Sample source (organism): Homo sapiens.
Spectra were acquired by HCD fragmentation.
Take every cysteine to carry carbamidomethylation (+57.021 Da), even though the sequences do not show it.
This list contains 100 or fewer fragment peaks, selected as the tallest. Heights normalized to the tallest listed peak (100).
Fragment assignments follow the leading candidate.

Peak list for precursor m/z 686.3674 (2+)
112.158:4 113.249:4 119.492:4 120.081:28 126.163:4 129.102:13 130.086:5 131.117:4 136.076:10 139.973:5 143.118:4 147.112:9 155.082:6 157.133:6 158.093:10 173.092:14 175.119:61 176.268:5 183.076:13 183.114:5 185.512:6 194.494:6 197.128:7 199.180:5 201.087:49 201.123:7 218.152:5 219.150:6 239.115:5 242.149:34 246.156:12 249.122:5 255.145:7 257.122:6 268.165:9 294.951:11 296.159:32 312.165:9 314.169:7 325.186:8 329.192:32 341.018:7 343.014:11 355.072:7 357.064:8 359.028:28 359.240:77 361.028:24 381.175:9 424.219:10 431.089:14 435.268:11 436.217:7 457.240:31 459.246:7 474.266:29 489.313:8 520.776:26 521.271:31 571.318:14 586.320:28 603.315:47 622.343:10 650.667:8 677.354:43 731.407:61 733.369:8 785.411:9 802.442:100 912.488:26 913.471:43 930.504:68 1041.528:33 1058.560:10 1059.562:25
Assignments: {"175.119": "y1 +R", "246.156": "y2 +A", "359.240": "y3 +L", "474.266": "y4 +D", "603.315": "y5 +E", "731.407": "y6 +K", "802.442": "y7 +A", "930.504": "y8 +Q", "1058.560": "y9 +Q", "586.320": "y10²⁺ +L", "201.087": "b2 +EA", "314.169": "b3 +L", "158.093": "y1-NH3", "457.240": "y4-NH3", "785.411": "y7-NH3", "912.488": "y8-H2O", "913.471": "y8-NH3", "1041.528": "y9-NH3", "520.776": "y9-H2O²⁺", "521.271": "y9-NH3²⁺", "183.076": "b2-H2O", "296.159": "b3-H2O", "424.219": "b4-H2O", "173.092": "a2", "677.354": "parent-H2O²⁺", "242.149": "internal LQ", "257.122": "internal QQ"}
Candidate: EALQQAKEDLAR
P(correct): 0.99
Chemical formula: C57H98N18O21
Calculated monoisotopic mass: 1370.7154 Da
Precursor mass error: +3.5 ppm
Cleavages seen: 10 of 11
Source protein: Keratin, type II cytoskeletal 2 epidermal (KRT2, P35908)
Taxon: Homo sapiens